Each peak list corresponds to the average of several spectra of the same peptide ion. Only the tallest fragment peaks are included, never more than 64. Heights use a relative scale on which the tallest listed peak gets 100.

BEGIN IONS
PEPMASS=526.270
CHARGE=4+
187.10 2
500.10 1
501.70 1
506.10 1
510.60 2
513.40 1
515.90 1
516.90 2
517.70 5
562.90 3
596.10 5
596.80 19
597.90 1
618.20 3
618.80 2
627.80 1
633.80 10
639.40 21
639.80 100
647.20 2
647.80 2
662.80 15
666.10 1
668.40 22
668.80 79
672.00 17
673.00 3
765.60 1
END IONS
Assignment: VSETRPSTM(+15.99)VVEHPEFLK 90%
Mods: oxidation on M9; Theoretical neutral mass: 2101.0514 Da; Share of listed intensity explained: 68%; Cleavages seen: 5 of 17; Source protein: Gelsolin (Gsn, Q68FP1); Location: 42-59; Taxon: Rattus norvegicus
Peak assignments: 187.10 = b2 | 510.60 = y13(3+) | 562.90 = y14(3+) | 596.80 = y15(3+) | 639.80 = y16(3+) | 662.80 = y17-NH3(3+) or y17-H2O(3+) | 668.80 = y17(3+)

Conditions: The material is from Rattus norvegicus. Spectra were acquired by CID fragmentation. Fragments were measured at unit resolution, so match them within 0.5 m/z.